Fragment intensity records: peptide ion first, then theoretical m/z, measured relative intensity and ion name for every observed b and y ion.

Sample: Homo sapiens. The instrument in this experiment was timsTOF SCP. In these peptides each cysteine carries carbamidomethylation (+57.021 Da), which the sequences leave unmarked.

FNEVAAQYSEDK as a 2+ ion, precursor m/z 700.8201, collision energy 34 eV
262.119 | 1000 b2
262.140 | 375 y2
391.161 | 641 b3
391.182 | 255 y3
478.214 | 120 y4
490.230 | 646 b4
561.267 | 349 b5
632.304 | 464 b6
641.278 | 375 y5
760.362 | 323 b7
769.336 | 318 y6
840.373 | 719 y7
911.411 | 979 y8
923.426 | 292 b8
1010.458 | 318 b9
1010.479 | 401 y9
1139.500 | 234 b10
1139.521 | 328 y10

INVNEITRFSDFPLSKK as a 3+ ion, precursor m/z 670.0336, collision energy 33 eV
327.203 | 228 b3
572.377 | 184 y5
683.372 | 658 b6
719.445 | 570 y6
834.472 | 79 y7
841.449 | 675 y14²⁺
890.983 | 509 y15²⁺
948.005 | 1000 y16²⁺
1325.721 | 79 y11

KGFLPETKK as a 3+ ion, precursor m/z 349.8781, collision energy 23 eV
333.192 | 330 b3
376.255 | 506 y3
446.276 | 636 b4
505.298 | 312 y4
543.329 | 341 b5
602.351 | 1000 y5
715.435 | 210 y6

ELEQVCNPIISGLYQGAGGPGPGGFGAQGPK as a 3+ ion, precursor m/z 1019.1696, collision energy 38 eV
301.187 | 701 y3
372.177 | 803 b3
429.246 | 592 y4
500.283 | 551 y5
535.275 | 694 y12²⁺
557.304 | 517 y6
563.786 | 769 y13²⁺
592.296 | 640 y14²⁺
599.304 | 762 b5
627.815 | 517 y15²⁺
656.326 | 1000 y16²⁺
720.355 | 544 y17²⁺
759.334 | 347 b6
761.394 | 810 y8
801.887 | 612 y18²⁺
873.377 | 286 b7
886.939 | 544 y20²⁺
915.468 | 687 y10
930.455 | 551 y21²⁺
972.490 | 463 y11
986.997 | 578 y22²⁺
1069.542 | 612 y12
1083.514 | 442 b9
1126.564 | 245 y13
1183.585 | 231 y14
1196.598 | 415 b10
1229.103 | 401 y26²⁺
1254.623 | 265 y15

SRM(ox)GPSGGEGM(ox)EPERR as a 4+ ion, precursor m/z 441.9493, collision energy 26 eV
343.683 | 1000 y5²⁺
391.176 | 537 b3
445.711 | 603 y7²⁺
448.197 | 868 b4
510.232 | 765 y8²⁺
538.743 | 772 y9²⁺
557.315 | 559 y4
567.254 | 926 y10²⁺
610.770 | 574 y11²⁺
632.282 | 323 b6
689.304 | 427 b7
746.325 | 177 b8

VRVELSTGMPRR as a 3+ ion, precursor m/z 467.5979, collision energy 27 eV
256.177 | 571 b2
393.229 | 737 b7²⁺
428.273 | 970 y3
459.253 | 571 y8²⁺
484.288 | 714 b4
523.774 | 504 y9²⁺
573.308 | 1000 y10²⁺
597.372 | 542 b5
613.837 | 662 b11²⁺
616.335 | 609 y5
684.404 | 737 b6
785.452 | 398 b7
804.414 | 534 y7
842.473 | 526 b8
973.514 | 827 b9

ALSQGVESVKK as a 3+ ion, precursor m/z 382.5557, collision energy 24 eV
231.158 | 765 y4²⁺
275.208 | 407 y2
373.724 | 608 y7²⁺
374.276 | 363 y3
437.753 | 500 y8²⁺
457.241 | 397 b5
461.308 | 814 y4
481.269 | 461 y9²⁺
537.811 | 549 y10²⁺
590.351 | 1000 y5
689.419 | 206 y6
746.441 | 671 y7
874.499 | 270 y8
961.531 | 181 y9

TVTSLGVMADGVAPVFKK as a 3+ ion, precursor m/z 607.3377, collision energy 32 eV
275.208 | 680 y2
422.276 | 1000 y3
423.266 | 904 y8²⁺
559.309 | 784 b6
618.397 | 768 y5
659.863 | 632 y13²⁺
689.434 | 648 y6
716.405 | 728 y14²⁺
759.921 | 728 y15²⁺
788.503 | 424 y7
810.445 | 824 y16²⁺
845.524 | 464 y8
960.551 | 472 y9
1031.588 | 384 y10
1162.629 | 424 y11

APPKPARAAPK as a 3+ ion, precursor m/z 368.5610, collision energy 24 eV
244.166 | 69 y2
355.719 | 263 y7²⁺
386.240 | 208 y4
395.240 | 433 b8²⁺
419.767 | 202 y8²⁺
430.759 | 312 b9²⁺
468.293 | 389 y9²⁺
516.819 | 401 y10²⁺
542.341 | 118 y5
613.378 | 99 y6
710.431 | 1000 y7
718.436 | 211 b7
789.473 | 147 b8
838.526 | 76 y8
935.578 | 83 y9

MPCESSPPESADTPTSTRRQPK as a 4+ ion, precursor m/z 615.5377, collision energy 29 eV
518.174 | 393 b4
535.807 | 985 y9²⁺
586.331 | 911 y10²⁺
605.206 | 645 b5
643.844 | 1000 y11²⁺
679.363 | 674 y12²⁺
692.238 | 341 b6
722.879 | 704 y13²⁺
787.400 | 682 y14²⁺
789.291 | 141 b7
835.926 | 948 y15²⁺
872.506 | 645 y7
884.453 | 622 y16²⁺

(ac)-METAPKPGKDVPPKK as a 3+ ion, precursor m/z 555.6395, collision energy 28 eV
303.101 | 291 b2
372.261 | 279 y3
404.149 | 684 b3
434.766 | 665 y8²⁺
469.313 | 633 y4
475.186 | 525 b4
483.293 | 551 y9²⁺
547.340 | 753 y10²⁺
568.382 | 392 y5
595.866 | 1000 y11²⁺
631.385 | 930 y12²⁺
681.909 | 854 y13²⁺
683.409 | 570 y6
746.430 | 785 y14²⁺
759.903 | 684 b14²⁺
811.504 | 291 y7
965.578 | 386 y9

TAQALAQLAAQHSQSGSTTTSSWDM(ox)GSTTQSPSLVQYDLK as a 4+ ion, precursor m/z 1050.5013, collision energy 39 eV
301.151 | 552 b3
372.188 | 634 b4
375.224 | 430 y3
485.272 | 651 b5
531.795 | 1000 y9²⁺
538.287 | 436 y4
556.309 | 582 b6
575.311 | 698 y10²⁺
639.340 | 680 y11²⁺
666.346 | 395 y5
684.367 | 308 b7
689.864 | 634 y12²⁺
710.371 | 570 b14²⁺
740.388 | 471 y13²⁺
753.887 | 424 b15²⁺
765.414 | 360 y6
797.452 | 552 b8
812.415 | 576 y15²⁺
868.489 | 343 b9
876.437 | 616 b18²⁺
885.933 | 674 y16²⁺
926.961 | 518 b19²⁺
965.530 | 238 y8
977.485 | 628 b20²⁺
1062.583 | 430 y9
1064.517 | 122 b22²⁺
1080.002 | 668 y19²⁺
1149.615 | 279 y10
1174.042 | 494 y21²⁺
1378.721 | 250 y12
1411.138 | 430 b28²⁺
1479.769 | 203 y13

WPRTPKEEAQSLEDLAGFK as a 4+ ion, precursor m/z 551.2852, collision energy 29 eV
294.181 | 1000 y2
351.203 | 453 y3
422.240 | 849 y4
535.324 | 314 y5
548.283 | 585 b9²⁺
612.312 | 874 b10²⁺
638.341 | 440 b5
650.351 | 635 y6
779.393 | 434 y7
834.405 | 346 b14²⁺
892.477 | 371 y8

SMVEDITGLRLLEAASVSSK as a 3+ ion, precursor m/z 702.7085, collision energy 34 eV
318.148 | 954 b3
447.191 | 697 b4
562.218 | 605 b5
608.324 | 734 b11²⁺
675.302 | 872 b6
716.412 | 725 y14²⁺
776.349 | 83 b7
778.394 | 624 y8
830.467 | 716 y16²⁺
894.989 | 1000 y17²⁺